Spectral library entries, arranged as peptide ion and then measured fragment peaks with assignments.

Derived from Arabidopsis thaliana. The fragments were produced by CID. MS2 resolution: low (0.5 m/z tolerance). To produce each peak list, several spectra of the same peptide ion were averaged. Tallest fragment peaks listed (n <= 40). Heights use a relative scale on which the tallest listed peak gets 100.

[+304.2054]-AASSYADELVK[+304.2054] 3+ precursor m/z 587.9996
219.22 6
376.23 7 b_1
447.41 9 b_2
450.48 10
451.31 100 y_1
452.31 14 y_1 isotope
508.29 6
548.39 7
549.60 12
550.45 89 y_2
551.49 16 y_2 isotope
572.71 6
575.06 12
576.17 6
578.12 9
580.31 6
581.18 6
597.76 7 b_9-H2O^2
606.94 86 b_9^2
607.90 9
647.53 7 b_10-H2O^2
655.62 11
656.27 46 b_10^2
656.96 33
682.36 7
724.48 6
728.68 10
729.67 30
730.64 7
737.89 6
756.75 9
770.76 23
771.64 29
772.64 43
855.52 6 b_6
868.45 19
869.36 11
870.53 7
1099.58 26 b_8
1100.66 10 b_8 isotope
Est. probability: 99%

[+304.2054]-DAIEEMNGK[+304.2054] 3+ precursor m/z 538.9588
357.14 2
368.64 22
442.15 11 y_5^2
451.30 69 y_1
488.52 13 b_6-H2O^2
497.16 21 b_6^2
512.67 4
517.87 32
526.83 9
583.54 21
587.33 14 b_3-NH3
588.37 3 b_3-NH3 isotope
604.32 56 b_3
622.40 51 y_3
648.47 6
681.69 1
727.56 8
733.43 35 b_4
734.55 9 b_4 isotope
735.48 4
736.39 15 y_4-NH3
737.61 6
862.45 100 b_5
864.51 9 y_5-H2O
993.62 12 b_6
994.52 8
1035.68 2
Est. probability: 99%

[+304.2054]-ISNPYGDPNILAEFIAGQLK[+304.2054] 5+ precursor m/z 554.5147
366.61 23
375.36 30 y_4^2
410.80 28 y_5^2
418.38 21 b_1
426.52 21
440.21 21
451.33 94 y_1
452.39 21 y_1 isotope
459.36 40
467.50 30 y_6^2
497.22 56
518.18 17
520.71 23
526.30 25
536.18 18
539.29 16
540.97 59 y_7^2
564.59 23 y_2
576.28 20
587.64 15
605.38 30 y_8^2
613.00 19
619.29 57 b_3
620.67 30
632.09 29
633.01 17
635.72 26
641.13 100 y_9^2
642.06 34
644.83 18
650.50 35
674.31 69
686.23 26
688.56 78 b_10^2
689.54 28
697.67 52 y_10^2
717.62 22
745.23 16 b_11^2 or y_11-H2O^2
845.55 16
1010.76 17 b_16^2
Est. probability: 99%